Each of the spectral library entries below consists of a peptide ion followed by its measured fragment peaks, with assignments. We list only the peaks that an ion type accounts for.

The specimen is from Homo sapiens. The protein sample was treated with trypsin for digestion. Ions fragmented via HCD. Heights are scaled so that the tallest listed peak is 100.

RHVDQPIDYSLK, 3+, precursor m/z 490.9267
110.071|6 imm(H) / 112.087|5 imm(R-17) / 129.102|16 y1-18 /
130.086|11 y1-17 / 136.075|13 imm(Y) / 147.113|20 y1 /
147.587|6 b2^2 / 173.128|5 SL-28 internal / 183.149|21 PI-28 internal /
197.122|3 b3^2 / 201.124|4 SL internal / 211.144|3 PI internal /
244.092|3 DQ internal / 251.103|5 YS internal / 254.635|57 b4^2 /
260.197|11 y2 / 277.140|6 b2-17 / 279.097|6 DY internal /
294.167|41 b2 / 310.150|12 b5-17^2 / 318.664|44 b5^2 /
326.170|16 PID internal / 347.228|16 y3 / 348.118|12 DYS-18 internal /
358.677|4 b6-17^2 / 365.240|10 a3 / 366.130|10 DYS internal /
367.189|10 b6^2 / 393.235|17 b3 / 418.230|26 y7^2 /
472.734|10 b8-17^2 / 485.252|20 prec-17^3 / 489.233|6 PIDY internal /
508.263|100 b4 / 510.292|34 y4 / 576.267|7 PIDYS internal /
607.308|5 y5-18 / 618.309|4 b5-18 / 625.318|71 y5 /
636.320|87 b5 / 738.403|27 y6 / 817.443|5 y7-18 /
835.455|72 y7 / 946.488|14 y8-17
Estimated probability: 99%

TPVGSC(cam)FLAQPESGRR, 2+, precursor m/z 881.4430
112.087|14 imm(R-17) / 158.093|8 y1-17 / 169.134|25 PV-28 internal /
171.113|55 a2 / 175.119|100 y1 / 197.129|12 PV internal /
199.108|53 b2 / 254.150|17 PVG internal / 280.166|16 b3-18 /
287.081|7 GSC(cam)-18 internal / 298.177|19 b3 / 305.092|8 GSC(cam) internal /
341.182|12 PVGS internal / 355.198|15 b4 / 395.139|7 SC(cam)F internal /
442.230|9 b5 / 458.247|13 y4-17 / 475.275|34 y4 /
527.258|12 PESGR internal / 648.283|8 PVGSC(cam)F internal / 684.344|78 y6-17 /
701.370|41 y6 / 721.336|7 a7 / 731.320|7 b7-18 /
749.331|10 b7 / 812.403|22 y7-17 / 829.430|14 y7 /
830.917|20 y15^2 / 862.413|7 b8 / 872.437|14 prec-18^2 /
872.935|17 prec-17^2 / 883.441|44 y8-17 / 900.467|19 y8 /
915.442|8 b9-18 / 996.524|23 y9-17 / 1013.552|9 y9 /
1143.593|15 y10-17 / 1160.616|9 y10 / 1303.623|10 y11-17 /
1447.674|19 y13-17
Estimated probability: 99%